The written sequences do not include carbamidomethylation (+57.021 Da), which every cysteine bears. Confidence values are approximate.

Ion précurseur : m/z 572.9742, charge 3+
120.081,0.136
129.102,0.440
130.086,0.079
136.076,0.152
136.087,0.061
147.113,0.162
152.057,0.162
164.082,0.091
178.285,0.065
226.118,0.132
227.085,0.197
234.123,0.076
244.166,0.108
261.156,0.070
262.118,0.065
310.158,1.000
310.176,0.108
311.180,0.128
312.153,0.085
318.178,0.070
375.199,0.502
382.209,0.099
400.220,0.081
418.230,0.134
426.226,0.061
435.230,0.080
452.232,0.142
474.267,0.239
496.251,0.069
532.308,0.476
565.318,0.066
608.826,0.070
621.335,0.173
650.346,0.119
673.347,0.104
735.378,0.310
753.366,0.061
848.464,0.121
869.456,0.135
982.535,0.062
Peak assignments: 120.08 immonium F; 129.10 y1-H2O; 130.09 y1-NH3; 147.11 y1; 261.16 y2; 318.18 y3; 375.20 y4; 400.22 b4-H2O; 418.23 b4; 426.23 b6-H2O 2+; 435.23 b6 2+; 474.27 y5; 565.32 int(PK[Biotin]I); 621.34 y6; 650.35 y10 2+; 735.38 y7; 848.46 y8; 869.46 b6; 982.54 b7
Putative IDs:
1. KTSTPK[Biotin]INFVGGNK (0.90)
Modifications: biotinylation on K6; Precursor mass error: -1.2 ppm; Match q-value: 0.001; From protein: Zinc finger RNA-binding protein (Zfr, O88532); Position in protein: 496-509

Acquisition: The sample originates from Mus musculus. Proximity labelling (BioID with BioSITe peptide enrichment) in mouse fibroblasts maps proteins at the nuclear lamina and lamin-associated domains (LADs). Cells expressing BirA-m6A-tracer with DD-Dam-LMNB1 were grown with or without shield-1 ligand, and compared with LAP2β-BioID and BirA-m6A-tracer-only controls. The digesting enzyme was trypsin. MS2 spectra: HCD, acquired on LTQ Orbitrap.